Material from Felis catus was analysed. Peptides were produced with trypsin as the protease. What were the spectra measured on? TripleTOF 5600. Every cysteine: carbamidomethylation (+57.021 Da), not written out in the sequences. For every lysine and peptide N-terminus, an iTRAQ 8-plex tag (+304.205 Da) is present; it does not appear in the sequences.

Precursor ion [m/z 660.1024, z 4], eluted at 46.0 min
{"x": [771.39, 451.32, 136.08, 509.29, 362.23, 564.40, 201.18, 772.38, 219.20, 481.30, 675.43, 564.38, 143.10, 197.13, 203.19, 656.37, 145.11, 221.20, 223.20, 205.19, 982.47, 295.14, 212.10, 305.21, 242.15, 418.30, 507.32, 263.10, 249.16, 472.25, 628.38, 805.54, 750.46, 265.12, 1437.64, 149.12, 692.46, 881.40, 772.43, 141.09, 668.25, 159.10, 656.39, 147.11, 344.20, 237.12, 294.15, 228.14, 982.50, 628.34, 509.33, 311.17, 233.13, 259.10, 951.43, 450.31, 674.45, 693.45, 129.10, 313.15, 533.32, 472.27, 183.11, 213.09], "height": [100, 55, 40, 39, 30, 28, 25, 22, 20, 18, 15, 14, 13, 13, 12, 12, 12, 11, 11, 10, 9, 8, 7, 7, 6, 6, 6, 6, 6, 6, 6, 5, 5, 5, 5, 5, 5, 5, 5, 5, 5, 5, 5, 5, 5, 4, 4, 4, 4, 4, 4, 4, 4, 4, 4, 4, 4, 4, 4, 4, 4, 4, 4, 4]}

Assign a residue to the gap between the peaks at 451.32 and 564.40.
Delta = 113.08; match: leucine or isoleucine (L/I) (residue mass 113.08).

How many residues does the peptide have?
17 residues long.

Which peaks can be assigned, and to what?
y1 +K at 451.32; y2 +L at 564.40; y3 +Q at 692.46; y4 +L at 805.54; b1 +G at 362.23; b2 +F at 509.29; b3 +F at 656.37; b4 +D at 771.39; b6 +PN at 982.50; y3-NH3 at 675.43; b10-H2O at 1437.64; a2 at 481.30; a3 at 628.38; internal-PN at 212.10; internal-DP at 213.09; internal-FD at 263.10; internal-FF at 295.14; internal-PNT at 313.15; imm(Y) at 136.08; intact tag at 305.21

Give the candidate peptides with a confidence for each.
GFFDPNTEENLTYLQLK
Probability: 0.99

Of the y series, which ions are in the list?
y1, y2, y3 and y4.

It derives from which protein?
SH3 domain-containing protein (DSP, A0ABI7XPD1), residues 2423 to 2439.